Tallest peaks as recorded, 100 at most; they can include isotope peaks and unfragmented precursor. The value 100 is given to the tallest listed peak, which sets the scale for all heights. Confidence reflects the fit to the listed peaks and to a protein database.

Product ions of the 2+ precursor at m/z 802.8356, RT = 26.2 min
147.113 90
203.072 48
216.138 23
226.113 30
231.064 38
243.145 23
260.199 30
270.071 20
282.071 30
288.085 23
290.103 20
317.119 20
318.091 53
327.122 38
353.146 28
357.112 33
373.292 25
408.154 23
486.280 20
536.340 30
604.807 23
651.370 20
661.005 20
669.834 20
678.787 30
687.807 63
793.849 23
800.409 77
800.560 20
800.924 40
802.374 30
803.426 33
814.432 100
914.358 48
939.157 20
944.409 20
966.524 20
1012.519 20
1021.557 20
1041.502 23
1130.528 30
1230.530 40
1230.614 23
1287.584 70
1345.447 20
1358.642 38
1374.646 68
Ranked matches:
1. DDSGGDDEYDYLIK: 0.99
PTMs: none | Chemical formula: C68H97N15O30 | Mass error: +2.5 ppm | Matched intensity: 36% | Bonds covered: 8 of 13 | Source protein: Ras family protein (T265_13554, A0A074ZNC1) | Location: 8-21 | Protein's organism: Opisthorchis viverrini | Measured neutral mass: 1603.657 Da | Order taken from the database: G5-E8, Y11-L12
Fragment assignments: 147.113 y1, 260.199 y2, 536.340 y4, 651.370 y5, 814.432 y6, 1230.530 y10, 1287.584 y11, 687.807 y12^2, 231.064 b2, 318.091 b3, 1345.447 b12, 290.103 a3

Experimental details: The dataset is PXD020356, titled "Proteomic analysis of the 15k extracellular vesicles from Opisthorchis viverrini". organism=Opisthorchis viverrini. The proteins were cleaved with trypsin. Spectrometer: TripleTOF 6600.